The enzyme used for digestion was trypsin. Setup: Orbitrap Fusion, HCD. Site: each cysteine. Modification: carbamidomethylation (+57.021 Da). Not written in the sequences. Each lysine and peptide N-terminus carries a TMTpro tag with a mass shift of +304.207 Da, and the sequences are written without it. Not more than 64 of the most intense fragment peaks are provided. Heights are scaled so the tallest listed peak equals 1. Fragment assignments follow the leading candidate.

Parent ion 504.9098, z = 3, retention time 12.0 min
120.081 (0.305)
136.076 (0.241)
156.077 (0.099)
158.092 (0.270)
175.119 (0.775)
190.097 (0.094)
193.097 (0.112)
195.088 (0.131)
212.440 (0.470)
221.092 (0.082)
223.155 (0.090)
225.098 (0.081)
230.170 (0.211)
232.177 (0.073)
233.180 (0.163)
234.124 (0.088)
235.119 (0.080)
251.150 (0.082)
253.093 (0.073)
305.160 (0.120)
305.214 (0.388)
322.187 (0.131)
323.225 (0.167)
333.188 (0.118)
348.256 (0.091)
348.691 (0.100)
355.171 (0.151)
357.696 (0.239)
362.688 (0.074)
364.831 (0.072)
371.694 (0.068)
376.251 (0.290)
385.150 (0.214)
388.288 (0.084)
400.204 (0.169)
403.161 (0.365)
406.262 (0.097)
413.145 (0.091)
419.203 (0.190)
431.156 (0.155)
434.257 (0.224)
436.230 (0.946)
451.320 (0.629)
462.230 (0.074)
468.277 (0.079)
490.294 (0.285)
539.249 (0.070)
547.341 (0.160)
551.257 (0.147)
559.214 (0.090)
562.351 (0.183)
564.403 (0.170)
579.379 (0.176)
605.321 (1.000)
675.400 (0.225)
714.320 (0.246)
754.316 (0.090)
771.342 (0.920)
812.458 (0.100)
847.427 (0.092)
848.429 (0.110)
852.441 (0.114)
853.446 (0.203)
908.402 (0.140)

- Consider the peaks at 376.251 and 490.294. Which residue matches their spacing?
  Spacing 114.043 -> asparagine (N), residue mass 114.043.

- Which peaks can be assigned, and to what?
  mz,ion
175.119,y1
322.187,y2
436.230,y3
551.257,y4
714.320,y5
771.342,y6
908.402,y7
376.251,b1
490.294,b2
605.321,b3
371.694,b4^2
400.204,b5^2
539.249,b7^2
158.092,y1-17
305.160,y2-17
419.203,y3-17
754.316,y6-17
362.688,b4-18^2
348.256,a1
193.097,GY-28 internal
195.088,HG internal
221.092,GY internal
225.098,DH-28 internal
253.093,DH internal
120.081,imm. F
136.076,imm. Y
305.214,cleaved tag

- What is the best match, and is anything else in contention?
  #1 ANDHGYDNFR	firm, 99%

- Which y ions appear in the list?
  y1, y2, y3, y4, y5, y6 and y7.

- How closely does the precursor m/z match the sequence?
  Theory gives m/z 504.9099; the error is then -0.1 ppm.